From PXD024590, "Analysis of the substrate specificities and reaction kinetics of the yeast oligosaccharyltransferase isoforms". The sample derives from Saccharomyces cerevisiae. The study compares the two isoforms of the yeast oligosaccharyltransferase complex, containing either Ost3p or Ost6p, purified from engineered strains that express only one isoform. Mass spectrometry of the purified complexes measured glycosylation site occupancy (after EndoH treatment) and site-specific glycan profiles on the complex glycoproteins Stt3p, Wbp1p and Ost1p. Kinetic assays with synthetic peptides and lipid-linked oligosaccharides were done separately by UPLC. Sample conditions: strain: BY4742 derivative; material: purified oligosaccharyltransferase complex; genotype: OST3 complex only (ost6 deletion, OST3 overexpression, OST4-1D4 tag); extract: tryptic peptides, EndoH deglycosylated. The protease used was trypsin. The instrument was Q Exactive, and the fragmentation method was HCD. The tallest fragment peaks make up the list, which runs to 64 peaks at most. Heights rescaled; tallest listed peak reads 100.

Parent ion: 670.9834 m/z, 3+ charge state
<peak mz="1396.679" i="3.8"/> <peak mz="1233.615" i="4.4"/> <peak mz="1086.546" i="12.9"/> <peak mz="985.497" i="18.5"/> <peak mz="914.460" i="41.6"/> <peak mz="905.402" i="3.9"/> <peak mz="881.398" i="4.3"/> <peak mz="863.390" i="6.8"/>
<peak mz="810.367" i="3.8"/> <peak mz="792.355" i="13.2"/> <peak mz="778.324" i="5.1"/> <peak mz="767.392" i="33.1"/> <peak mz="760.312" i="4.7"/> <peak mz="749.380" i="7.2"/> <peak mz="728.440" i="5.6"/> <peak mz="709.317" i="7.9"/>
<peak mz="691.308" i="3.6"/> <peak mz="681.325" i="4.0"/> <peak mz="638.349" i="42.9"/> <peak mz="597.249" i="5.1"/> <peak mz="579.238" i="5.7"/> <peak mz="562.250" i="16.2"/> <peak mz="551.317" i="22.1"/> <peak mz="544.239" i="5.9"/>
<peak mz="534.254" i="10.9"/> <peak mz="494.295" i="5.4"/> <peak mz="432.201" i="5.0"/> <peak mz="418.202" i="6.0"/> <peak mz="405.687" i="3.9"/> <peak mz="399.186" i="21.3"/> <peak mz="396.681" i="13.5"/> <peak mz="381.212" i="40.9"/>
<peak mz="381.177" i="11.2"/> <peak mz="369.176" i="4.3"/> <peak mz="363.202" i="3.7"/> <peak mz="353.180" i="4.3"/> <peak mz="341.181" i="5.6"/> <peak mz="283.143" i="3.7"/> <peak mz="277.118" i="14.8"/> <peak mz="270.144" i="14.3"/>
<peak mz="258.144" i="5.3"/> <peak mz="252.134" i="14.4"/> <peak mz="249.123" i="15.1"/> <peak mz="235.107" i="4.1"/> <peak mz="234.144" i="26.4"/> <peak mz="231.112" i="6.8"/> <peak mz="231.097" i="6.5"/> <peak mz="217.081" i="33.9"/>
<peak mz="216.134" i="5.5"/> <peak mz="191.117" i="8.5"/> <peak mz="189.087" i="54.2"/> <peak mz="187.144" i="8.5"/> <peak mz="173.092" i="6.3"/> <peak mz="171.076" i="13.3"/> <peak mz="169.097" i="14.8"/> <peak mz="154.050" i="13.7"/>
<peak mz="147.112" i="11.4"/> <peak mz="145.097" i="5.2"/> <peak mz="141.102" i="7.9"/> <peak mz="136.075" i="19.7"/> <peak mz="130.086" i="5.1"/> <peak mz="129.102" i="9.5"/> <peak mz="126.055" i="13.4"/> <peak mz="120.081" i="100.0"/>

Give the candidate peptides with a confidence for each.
{"SEPATEYFTAFESGIFSK": 0.99}

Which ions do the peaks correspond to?
120.08	imm F
189.09	a2
638.35	y6
914.46	y8
381.21	y3
217.08	b2
767.39	y7
234.14	y2
551.32	y5
399.19	int EPAT
136.08	imm Y
985.50	y9
562.25	int PATEY
249.12	int FT
277.12	int FE
169.10	int PA
252.13	int PAT-18
270.14	int PAT
1086.55	y10
147.11	y1
129.10	y1-18
709.32	int PATEYF
141.10	int PA-28
749.38	y7-18
231.11	int FT-18
231.10	int TE
173.09	int AT
216.13	y2-18
494.30	y4
258.14	int SGI
145.10	int AT-28
778.32	b7
130.09	y1-17
597.25	b6-18
760.31	b7-18
1233.62	y11
235.11	int FS
1396.68	y12
363.20	y3-18

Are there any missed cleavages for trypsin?
None were missed.

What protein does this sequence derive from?
Dolichyl-diphosphooligosaccharide--protein glycosyltransferase subunit 1 (OST1, P41543), residues 60 to 77.

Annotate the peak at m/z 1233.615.
m/z 1233.615 is due to y11, that is, the last 11 residues (FTAFESGIFSK), charge 1+.

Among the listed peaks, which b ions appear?
b2 and b7.